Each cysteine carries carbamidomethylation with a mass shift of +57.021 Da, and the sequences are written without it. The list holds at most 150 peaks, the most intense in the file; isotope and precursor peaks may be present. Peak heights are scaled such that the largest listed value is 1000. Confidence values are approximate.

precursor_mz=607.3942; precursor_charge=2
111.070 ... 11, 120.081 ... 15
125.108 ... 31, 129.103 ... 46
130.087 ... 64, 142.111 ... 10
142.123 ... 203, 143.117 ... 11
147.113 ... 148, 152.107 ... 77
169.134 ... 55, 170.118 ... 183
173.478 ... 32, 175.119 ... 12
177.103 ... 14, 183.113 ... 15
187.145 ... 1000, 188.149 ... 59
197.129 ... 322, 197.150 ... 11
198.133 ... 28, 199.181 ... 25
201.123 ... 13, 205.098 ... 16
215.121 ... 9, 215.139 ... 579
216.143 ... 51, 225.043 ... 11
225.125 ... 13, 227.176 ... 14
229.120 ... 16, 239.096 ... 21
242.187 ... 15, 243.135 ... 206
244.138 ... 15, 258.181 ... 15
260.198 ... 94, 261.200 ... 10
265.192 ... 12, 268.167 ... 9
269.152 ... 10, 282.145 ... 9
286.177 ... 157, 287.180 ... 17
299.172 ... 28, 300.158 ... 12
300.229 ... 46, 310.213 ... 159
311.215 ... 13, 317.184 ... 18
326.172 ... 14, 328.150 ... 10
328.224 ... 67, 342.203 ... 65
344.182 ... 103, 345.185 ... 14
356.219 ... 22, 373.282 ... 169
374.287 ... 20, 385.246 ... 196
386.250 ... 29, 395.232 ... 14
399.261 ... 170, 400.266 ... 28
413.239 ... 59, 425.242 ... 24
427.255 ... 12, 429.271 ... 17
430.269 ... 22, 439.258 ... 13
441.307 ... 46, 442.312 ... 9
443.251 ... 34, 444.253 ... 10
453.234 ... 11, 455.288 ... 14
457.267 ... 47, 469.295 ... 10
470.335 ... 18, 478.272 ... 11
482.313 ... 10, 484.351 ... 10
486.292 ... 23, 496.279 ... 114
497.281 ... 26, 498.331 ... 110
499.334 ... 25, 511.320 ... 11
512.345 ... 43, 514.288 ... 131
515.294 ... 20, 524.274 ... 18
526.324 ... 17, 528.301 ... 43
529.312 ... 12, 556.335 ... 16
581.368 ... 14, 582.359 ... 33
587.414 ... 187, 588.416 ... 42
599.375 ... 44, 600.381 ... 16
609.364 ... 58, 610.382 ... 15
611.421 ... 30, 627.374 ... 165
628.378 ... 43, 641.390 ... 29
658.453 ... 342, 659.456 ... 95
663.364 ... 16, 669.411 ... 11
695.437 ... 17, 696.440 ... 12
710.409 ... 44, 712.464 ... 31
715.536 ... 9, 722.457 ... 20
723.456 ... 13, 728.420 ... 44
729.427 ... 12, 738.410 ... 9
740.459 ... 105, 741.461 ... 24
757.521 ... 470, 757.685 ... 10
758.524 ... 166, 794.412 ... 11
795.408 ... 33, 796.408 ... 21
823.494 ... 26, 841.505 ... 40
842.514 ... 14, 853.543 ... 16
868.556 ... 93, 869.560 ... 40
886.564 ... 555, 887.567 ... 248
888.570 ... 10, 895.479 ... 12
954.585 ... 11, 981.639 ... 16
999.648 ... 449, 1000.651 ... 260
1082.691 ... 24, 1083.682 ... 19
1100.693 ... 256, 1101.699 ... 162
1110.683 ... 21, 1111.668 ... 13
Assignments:
129.103 → y1-18
130.087 → y1-17
147.113 → y1
187.145 → a2
188.149 → a2 isotope
197.129 → b2-18
198.133 → b2-18 isotope
199.181 → internal LI-28
201.123 → internal EV-28
215.139 → b2
216.143 → b2 isotope
225.125 → internal LE-18
227.176 → internal LI
229.120 → internal EV
242.187 → y2-18
243.135 → internal LE
244.138 → internal LE isotope
258.181 → internal AK(+86.04)-28
260.198 → y2
261.200 → y2 isotope
282.145 → internal EVA-18
286.177 → internal AK(+86.04)
287.180 → internal AK(+86.04) isotope
300.158 → internal EVA
300.229 → a3
310.213 → b3-18
311.215 → b3-18 isotope
326.172 → internal TLE-18
328.224 → b3
342.203 → internal LEV
344.182 → internal TLE
345.185 → internal TLE isotope
373.282 → y3
374.287 → y3 isotope
385.246 → internal VAK(+86.04)
386.250 → internal VAK(+86.04) isotope
399.261 → internal AK(+86.04)L
400.266 → internal AK(+86.04)L isotope
413.239 → internal LEVA
429.271 → a4
439.258 → b4-18
441.307 → internal K(+86.04)LI
442.312 → internal K(+86.04)LI isotope
443.251 → internal TLEV
444.253 → internal TLEV isotope
457.267 → b4
498.331 → internal VAK(+86.04)L
499.334 → internal VAK(+86.04)L isotope
512.345 → internal AK(+86.04)LI
514.288 → internal EVAK(+86.04)
515.294 → internal EVAK(+86.04) isotope
556.335 → b5
587.414 → y4
588.416 → y4 isotope
599.375 → a6
600.381 → a6 isotope
609.364 → b6-18
627.374 → b6
628.378 → b6 isotope
658.453 → y5
659.456 → y5 isotope
757.521 → y6
758.524 → y6 isotope
823.494 → b7-18
841.505 → b7
842.514 → b7 isotope
868.556 → y7-18
869.560 → y7-18 isotope
886.564 → y7
887.567 → y7 isotope
888.570 → y7 2nd isotope
954.585 → b8
981.639 → y8-18
999.648 → y8
1000.651 → y8 isotope
1082.691 → y9-18
1100.693 → y9
1101.699 → y9 isotope
Candidates, best first:
1. ITLEVAK(+86.04)LIK, probability 90%
Modifications: hydroxyisobutyrylation on K7
Mass error: +3.7 ppm
Explained intensity: 82%
Bonds covered: 9 of 9
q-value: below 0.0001
Protein match: V-type proton ATPase catalytic subunit A (Atp6v1a, P50516)
Protein positions: 507-516
Neutral mass: 1212.774 Da
Residues the ladder does not order: none

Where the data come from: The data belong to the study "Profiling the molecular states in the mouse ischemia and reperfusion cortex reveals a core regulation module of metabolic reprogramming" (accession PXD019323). Species: Mus musculus. Proteins were cut into peptides with trypsin. These are HCD spectra acquired on Q Exactive Plus.